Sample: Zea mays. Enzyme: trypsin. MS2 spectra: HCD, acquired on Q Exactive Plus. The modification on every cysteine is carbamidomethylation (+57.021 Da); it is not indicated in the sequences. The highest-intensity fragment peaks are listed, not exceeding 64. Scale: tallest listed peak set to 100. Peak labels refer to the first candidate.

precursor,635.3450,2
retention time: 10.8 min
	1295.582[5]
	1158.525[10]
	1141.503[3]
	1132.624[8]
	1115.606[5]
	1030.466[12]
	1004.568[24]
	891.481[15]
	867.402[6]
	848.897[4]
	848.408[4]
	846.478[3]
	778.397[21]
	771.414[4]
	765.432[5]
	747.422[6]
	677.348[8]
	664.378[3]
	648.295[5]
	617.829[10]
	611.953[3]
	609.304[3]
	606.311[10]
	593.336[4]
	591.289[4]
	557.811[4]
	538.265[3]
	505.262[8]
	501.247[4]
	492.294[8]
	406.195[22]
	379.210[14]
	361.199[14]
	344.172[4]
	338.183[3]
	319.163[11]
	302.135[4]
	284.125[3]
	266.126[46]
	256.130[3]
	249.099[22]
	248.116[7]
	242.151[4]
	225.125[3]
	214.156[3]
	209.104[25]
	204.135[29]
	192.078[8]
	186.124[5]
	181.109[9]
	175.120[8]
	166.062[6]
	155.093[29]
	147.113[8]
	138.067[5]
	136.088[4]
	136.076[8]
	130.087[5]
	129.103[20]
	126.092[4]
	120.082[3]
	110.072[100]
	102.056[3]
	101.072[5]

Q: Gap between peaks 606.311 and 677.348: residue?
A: The interval measures 71.037 and matches alanine (A), residue mass 71.037.

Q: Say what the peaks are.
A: 101.072 immonium Q | 110.072 immonium H | 129.103 y1-H2O | 130.087 y1-NH3 | 147.113 y1 | 186.124 y2-H2O | 204.135 y2 | 214.156 int QL-CO | 242.151 int QL | 248.116 b2-H2O | 249.099 b2-NH3 | 266.126 b2 | 302.135 y3-NH3 | 319.163 y3 | 361.199 b3-H2O | 379.210 b3 | 406.195 y4 | 492.294 b4 | 505.262 y5 | 557.811 y11-H2O²⁺ | 606.311 y6 | 664.378 b6 | 677.348 y7 | 747.422 b7-H2O | 765.432 b7 | 778.397 y8 | 846.478 b8-H2O | 891.481 y9 | 1004.568 y10 | 1115.606 y11-NH3 | 1132.624 y11

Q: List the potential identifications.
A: HQLITATVSDGK (firm, 99%)